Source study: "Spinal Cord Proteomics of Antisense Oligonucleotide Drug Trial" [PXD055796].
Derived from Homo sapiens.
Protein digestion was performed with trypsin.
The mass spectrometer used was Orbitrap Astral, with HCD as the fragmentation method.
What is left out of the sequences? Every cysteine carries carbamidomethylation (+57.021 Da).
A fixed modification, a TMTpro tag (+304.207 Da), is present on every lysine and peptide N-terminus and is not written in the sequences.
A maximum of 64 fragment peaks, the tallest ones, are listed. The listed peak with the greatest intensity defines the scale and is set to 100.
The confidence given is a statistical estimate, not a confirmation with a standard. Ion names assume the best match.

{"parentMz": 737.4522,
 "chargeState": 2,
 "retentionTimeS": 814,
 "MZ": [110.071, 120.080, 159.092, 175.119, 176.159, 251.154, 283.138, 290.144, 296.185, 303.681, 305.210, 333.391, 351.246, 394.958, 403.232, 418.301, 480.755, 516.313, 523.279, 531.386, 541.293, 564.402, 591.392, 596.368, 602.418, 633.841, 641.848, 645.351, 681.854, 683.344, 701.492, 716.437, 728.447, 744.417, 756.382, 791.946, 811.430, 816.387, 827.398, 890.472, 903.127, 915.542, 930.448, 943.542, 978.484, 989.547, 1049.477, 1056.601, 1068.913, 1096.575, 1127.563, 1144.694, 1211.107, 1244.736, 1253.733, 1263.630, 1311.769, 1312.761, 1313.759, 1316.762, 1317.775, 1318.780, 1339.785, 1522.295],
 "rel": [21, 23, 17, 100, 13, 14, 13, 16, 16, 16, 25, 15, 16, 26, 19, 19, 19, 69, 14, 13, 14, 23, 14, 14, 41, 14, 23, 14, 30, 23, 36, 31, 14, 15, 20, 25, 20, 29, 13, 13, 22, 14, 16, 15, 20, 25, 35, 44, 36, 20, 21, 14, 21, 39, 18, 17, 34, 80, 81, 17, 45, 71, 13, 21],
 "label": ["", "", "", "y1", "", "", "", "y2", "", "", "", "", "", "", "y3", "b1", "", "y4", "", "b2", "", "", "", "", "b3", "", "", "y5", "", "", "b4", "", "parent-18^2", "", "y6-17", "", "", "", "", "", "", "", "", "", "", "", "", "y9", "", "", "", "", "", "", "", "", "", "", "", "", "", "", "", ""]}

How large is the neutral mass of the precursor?
The value is 1472.890 Da, the product of (m/z − 1.00728) and 2.

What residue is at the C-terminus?
Arginine (R)

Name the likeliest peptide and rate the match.
LLAVQELLDR, 99%